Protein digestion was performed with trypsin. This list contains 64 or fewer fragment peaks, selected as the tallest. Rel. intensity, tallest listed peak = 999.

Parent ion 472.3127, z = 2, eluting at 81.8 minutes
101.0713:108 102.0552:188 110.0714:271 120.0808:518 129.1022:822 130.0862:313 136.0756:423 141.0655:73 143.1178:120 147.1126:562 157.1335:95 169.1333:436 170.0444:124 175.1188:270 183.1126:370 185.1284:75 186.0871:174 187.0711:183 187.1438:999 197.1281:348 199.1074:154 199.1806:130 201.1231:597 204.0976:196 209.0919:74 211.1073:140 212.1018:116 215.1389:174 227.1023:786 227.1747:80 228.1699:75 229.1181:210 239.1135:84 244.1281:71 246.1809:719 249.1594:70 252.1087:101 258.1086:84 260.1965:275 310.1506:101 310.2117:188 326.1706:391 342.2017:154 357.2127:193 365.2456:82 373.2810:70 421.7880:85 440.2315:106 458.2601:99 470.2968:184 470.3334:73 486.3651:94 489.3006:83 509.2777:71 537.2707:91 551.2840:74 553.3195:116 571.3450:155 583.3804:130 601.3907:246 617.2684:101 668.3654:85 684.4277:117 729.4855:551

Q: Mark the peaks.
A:
129.1022  y1-H2O
130.0862  y1-NH3
147.1126  y1
187.1438  a2
197.1281  b2-H2O
215.1389  b2
260.1965  y2
342.2017  internal DII
357.2127  internal LKD
365.2456  y6 2+
373.2810  y3
421.7880  y7 2+
458.2601  b4
470.2968  internal LKDI
486.3651  y4
571.3450  b5
583.3804  y5-H2O
601.3907  y5
684.4277  b6
729.4855  y6

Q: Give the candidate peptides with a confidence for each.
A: TLKDIILK, probability 99%

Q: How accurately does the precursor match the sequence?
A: The calculated value is m/z 472.3130, and the resulting error is -0.6 ppm.

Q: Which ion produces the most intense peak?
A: What appears at m/z 187.1438 is a2, namely the first 2 residues (TL), charge 1+, minus CO.

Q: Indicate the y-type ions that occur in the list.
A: y1, y2, y3, y4, y5, y6 and y7.

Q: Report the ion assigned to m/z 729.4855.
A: m/z 729.4855, ion y6, the last 6 residues (KDIILK), charge 1+.